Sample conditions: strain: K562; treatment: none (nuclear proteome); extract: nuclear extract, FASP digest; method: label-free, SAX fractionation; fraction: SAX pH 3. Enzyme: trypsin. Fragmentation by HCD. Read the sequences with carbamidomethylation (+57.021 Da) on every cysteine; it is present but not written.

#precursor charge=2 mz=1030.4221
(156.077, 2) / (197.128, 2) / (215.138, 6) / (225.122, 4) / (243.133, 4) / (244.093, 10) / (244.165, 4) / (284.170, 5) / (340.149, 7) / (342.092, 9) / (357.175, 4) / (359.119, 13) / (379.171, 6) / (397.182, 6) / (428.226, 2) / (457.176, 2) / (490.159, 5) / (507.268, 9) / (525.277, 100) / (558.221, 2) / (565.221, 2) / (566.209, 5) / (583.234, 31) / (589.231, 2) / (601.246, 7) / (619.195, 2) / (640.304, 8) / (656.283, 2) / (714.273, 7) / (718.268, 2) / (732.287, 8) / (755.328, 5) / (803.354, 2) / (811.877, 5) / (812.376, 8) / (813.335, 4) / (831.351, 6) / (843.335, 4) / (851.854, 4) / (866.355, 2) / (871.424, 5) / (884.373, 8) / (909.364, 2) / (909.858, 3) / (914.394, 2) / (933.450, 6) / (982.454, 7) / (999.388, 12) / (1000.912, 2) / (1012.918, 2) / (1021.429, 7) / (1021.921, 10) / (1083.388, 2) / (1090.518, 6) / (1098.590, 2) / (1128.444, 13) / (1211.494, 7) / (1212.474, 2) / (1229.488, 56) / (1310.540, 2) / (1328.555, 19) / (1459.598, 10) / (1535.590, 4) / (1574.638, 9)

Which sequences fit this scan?
ELDQDMVTEDEDDPGSHK
How sure: firm, 99%

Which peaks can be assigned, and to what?
215.14 is a2, 225.12 is b2-H2O, 243.13 is b2, 244.09 is internal DQ, 284.17 is y2, 340.15 is b3-H2O, 357.18 is internal LDQ, 359.12 is internal DQD, 379.17 is internal PGSH, 428.23 is y4, 490.16 is internal DQDM, 507.27 is y5-H2O, 525.28 is y5, 583.23 is b5-H2O, 601.25 is b5, 640.30 is y6, 714.27 is b6-H2O, 732.29 is b6, 755.33 is y7, 803.35 is a7, 813.34 is b7-H2O, 831.35 is b7, 843.34 is y15-NH3++, 851.85 is y15++, 866.36 is y8-H2O, 884.37 is y8, 909.36 is y16++, 909.86 is y16++ isotope, 914.39 is b8-H2O, 999.39 is y9, 1021.43 is p-H2O++, 1021.92 is p-NH3++, 1128.44 is y10, 1211.49 is y11-H2O, 1212.47 is y11-NH3, 1229.49 is y11, 1310.54 is y12-H2O, 1328.56 is y12, 1459.60 is y13, 1535.59 is b13, 1574.64 is y14

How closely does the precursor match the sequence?
Theoretical m/z 1030.4235; mass error -1.3 ppm.